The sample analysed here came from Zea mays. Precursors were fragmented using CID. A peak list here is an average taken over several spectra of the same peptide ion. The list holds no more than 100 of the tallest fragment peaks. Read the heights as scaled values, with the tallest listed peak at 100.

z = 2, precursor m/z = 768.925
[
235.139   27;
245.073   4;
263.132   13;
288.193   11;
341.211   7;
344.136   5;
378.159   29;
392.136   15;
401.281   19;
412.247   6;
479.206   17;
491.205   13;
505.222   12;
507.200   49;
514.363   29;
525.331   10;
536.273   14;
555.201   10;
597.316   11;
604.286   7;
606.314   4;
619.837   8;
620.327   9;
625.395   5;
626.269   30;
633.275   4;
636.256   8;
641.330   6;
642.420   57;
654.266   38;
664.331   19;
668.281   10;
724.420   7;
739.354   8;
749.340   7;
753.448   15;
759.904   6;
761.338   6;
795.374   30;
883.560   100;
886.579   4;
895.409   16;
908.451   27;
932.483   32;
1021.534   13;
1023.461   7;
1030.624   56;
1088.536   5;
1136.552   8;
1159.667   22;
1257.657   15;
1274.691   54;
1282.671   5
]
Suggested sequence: YVDEFIQQLLIR
Estimated probability: 99%
Molecular formula: C72H113N17O20 | Theoretical neutral mass: 1535.8348 Da | Intensity explained: 71%
Peak identities:
401.281 → y3
514.363 → y4
642.420 → y5
883.560 → y7
1030.624 → y8
1159.667 → y9
1274.691 → y10
263.132 → b2
378.159 → b3
507.200 → b4
654.266 → b5
895.409 → b7
1023.461 → b8
1136.552 → b9
625.395 → y5-NH3
753.448 → y6-NH3
1257.657 → y10-NH3
636.256 → b5-H2O
749.340 → b6-H2O
235.139 → a2
479.206 → a4
626.269 → a5
759.904 → prec-H2O++
245.073 → internal-DE
344.136 → internal-VDE
392.136 → internal-DEF
491.205 → internal-VDEF
505.222 → internal-DEFI